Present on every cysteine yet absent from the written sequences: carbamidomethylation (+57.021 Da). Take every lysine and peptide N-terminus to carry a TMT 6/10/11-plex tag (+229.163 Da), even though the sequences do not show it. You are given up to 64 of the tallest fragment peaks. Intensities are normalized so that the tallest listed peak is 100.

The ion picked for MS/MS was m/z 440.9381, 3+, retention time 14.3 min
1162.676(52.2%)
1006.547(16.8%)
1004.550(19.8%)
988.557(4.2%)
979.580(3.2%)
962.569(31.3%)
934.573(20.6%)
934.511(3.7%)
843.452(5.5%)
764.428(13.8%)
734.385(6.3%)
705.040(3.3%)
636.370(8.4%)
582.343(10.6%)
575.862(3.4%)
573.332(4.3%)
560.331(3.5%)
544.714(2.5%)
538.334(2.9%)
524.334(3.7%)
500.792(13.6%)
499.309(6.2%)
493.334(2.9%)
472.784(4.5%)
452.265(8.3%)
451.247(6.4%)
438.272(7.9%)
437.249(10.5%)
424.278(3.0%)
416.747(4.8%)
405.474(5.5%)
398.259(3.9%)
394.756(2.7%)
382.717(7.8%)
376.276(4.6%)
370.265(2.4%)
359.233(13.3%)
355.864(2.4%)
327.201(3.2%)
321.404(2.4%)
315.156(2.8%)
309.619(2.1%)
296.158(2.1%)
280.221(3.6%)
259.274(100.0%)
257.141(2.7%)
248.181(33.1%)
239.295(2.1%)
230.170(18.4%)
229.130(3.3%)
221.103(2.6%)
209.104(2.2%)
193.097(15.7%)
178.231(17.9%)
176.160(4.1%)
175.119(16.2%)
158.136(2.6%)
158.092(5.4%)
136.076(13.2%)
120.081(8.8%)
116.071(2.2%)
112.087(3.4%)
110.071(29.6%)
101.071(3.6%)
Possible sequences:
1. KSNSSIAR	strong, 90%
Mods: only the fixed ones
Molecular formula: C50[13C]8H103N15[15N]2O17
Theoretical neutral mass: 1319.7927 Da
Error: -0.2 ppm
Intensity explained: 19%
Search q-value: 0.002
Protein: Putative acyl--CoA ligase YdaB (ydaB, P96575)
Measured neutral mass: 1319.792 Da
Peak identities:
imm(R-NH3): 112.087
y1-NH3: 158.092
y1: 175.119
y2-NH3: 229.130
intact tag: 230.170
b3 2+: 394.756
b4 2+: 438.272
b5-H2O 2+: 472.784
b6 2+: 538.334
y7: 734.385
a5: 934.573
b5: 962.569

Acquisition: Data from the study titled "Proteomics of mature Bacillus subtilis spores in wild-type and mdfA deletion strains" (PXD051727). The biological source of the sample is Bacillus subtilis PY79. Sample conditions: strain: PY79; material: mature spores; extract: high pH reversed-phase peptide fraction; fraction: 6. Enzyme: trypsin. Mass spectrometer used: Orbitrap Fusion.